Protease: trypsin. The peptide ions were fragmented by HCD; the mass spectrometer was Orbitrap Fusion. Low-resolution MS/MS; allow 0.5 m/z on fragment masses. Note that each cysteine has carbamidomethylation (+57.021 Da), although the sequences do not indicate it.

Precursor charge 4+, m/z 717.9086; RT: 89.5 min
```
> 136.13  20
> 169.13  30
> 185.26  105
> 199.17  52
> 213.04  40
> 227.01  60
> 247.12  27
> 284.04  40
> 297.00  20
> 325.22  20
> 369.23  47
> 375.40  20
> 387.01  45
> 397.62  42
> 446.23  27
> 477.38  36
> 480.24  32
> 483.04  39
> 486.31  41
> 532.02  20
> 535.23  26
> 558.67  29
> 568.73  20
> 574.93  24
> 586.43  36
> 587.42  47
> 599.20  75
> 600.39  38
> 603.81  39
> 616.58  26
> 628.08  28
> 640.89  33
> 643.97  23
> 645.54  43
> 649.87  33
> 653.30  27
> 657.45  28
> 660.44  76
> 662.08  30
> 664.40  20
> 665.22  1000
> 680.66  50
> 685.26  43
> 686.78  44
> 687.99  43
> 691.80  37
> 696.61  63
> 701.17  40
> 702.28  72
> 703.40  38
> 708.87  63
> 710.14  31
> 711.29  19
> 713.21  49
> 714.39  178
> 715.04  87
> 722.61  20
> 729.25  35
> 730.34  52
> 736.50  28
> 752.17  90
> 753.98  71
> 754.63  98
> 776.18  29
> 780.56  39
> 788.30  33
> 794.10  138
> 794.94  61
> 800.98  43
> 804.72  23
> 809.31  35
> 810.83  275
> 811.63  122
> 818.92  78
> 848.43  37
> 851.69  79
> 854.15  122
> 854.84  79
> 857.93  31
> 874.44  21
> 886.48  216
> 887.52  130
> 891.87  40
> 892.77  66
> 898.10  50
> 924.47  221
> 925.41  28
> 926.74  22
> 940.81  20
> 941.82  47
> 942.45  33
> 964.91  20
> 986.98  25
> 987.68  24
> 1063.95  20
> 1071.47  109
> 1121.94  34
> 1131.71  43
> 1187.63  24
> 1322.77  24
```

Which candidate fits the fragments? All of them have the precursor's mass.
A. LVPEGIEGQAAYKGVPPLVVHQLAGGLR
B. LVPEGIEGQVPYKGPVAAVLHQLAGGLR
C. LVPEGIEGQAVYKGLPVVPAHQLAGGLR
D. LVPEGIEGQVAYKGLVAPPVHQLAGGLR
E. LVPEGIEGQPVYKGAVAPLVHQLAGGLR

B.

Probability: 99%
Annotated peaks:
586.43: y(6)
714.39: y(7)
794.10: y(16)++
924.47: y(18)++
810.83: y(24)+++
854.15: y(25)+++
886.48: y(26)+++
213.04: b(2)
185.26: a(2)
136.13: imm. Y